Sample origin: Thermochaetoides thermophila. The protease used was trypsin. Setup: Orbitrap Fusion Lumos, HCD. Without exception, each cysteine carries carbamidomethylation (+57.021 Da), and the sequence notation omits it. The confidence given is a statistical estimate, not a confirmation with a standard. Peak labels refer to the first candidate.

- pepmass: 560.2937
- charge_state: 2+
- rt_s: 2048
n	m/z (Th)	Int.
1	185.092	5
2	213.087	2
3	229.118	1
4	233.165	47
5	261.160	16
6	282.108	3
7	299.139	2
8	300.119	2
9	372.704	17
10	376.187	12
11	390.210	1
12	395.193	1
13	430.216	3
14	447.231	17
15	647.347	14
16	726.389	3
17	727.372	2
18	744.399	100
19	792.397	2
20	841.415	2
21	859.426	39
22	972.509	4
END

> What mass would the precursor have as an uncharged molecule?
That works out to 1118.573 Da: (m/z − 1.00728) × 2.

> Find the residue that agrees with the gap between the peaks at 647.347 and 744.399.
They sit 97.052 apart, and that matches proline (P) (residue mass 97.053).

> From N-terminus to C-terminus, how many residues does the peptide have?
Its length is 10 residues.

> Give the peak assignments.
185.09  internal PS
213.09  internal DP
229.12  internal LD
233.17  a2
261.16  b2
282.11  internal DPS-H2O
300.12  internal DPS
372.70  y7(2+)
376.19  b3
390.21  y3
430.22  y8(2+)
447.23  y4
647.35  y6
726.39  y7-H2O
727.37  y7-NH3
744.40  y7
841.42  y8-H2O
859.43  y8
972.51  y9

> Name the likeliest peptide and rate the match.
FLDPSLGSQR, secure

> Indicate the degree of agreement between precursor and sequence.
The m/z should be 560.2933 in theory, so the error is +0.7 ppm.